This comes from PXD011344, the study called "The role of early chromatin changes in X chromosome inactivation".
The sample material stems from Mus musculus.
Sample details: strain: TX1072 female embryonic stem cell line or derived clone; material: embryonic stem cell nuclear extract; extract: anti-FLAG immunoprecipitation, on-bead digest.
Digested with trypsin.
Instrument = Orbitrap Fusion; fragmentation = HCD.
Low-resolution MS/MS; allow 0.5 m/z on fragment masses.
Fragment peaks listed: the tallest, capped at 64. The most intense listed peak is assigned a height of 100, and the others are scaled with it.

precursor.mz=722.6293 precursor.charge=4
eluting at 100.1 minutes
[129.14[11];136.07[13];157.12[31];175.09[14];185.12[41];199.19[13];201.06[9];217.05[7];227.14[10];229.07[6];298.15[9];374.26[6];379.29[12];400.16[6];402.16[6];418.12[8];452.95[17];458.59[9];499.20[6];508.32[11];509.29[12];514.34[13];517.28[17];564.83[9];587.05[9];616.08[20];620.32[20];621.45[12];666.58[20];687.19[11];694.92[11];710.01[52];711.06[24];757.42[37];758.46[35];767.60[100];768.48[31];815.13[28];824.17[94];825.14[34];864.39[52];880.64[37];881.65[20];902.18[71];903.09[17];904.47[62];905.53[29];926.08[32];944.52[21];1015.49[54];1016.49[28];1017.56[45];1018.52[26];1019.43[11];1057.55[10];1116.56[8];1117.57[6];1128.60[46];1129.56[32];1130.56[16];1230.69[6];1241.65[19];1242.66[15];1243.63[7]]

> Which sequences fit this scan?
{"LALSEEDKEIIIDSTNVIFHCAATVR": 0.99}

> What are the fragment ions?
[(175.09, "y1"), (517.28, "y5"), (620.32, "y6"), (757.42, "y7"), (379.29, "y7^2+"), (904.47, "y8"), (452.95, "y8^2+"), (1017.56, "y9"), (509.29, "y9^2+"), (1116.56, "y10"), (1230.69, "y11"), (616.08, "y11^2+"), (666.58, "y12^2+"), (710.01, "y13^2+"), (767.60, "y14^2+"), (824.17, "y15^2+"), (880.64, "y16^2+"), (864.39, "y23^3+"), (902.18, "y24^3+"), (185.12, "b2"), (298.15, "b3"), (514.34, "b5"), (1015.49, "b9"), (508.32, "b9^2+"), (1128.60, "b10"), (564.83, "b10^2+"), (1241.65, "b11"), (157.12, "a2 or y1-18"), (815.13, "y15-18^2+ or b22^3+"), (905.53, "y8 isotope"), (1016.49, "b9 isotope"), (1018.52, "y9 isotope"), (1117.57, "y10 isotope"), (1129.56, "b10 isotope"), (1242.66, "b11 isotope")]

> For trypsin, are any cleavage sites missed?
missed=1; after K8.

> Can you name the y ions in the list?
y1, y5, y6, y7, y8, y9, y10, y11, y12, y13, y14, y15, y16, y23 and y24.

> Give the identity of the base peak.
m/z 767.60 is labelled y14^2+, which refers to the last 14 residues (DSTNVIFHCAATVR), charge 2+.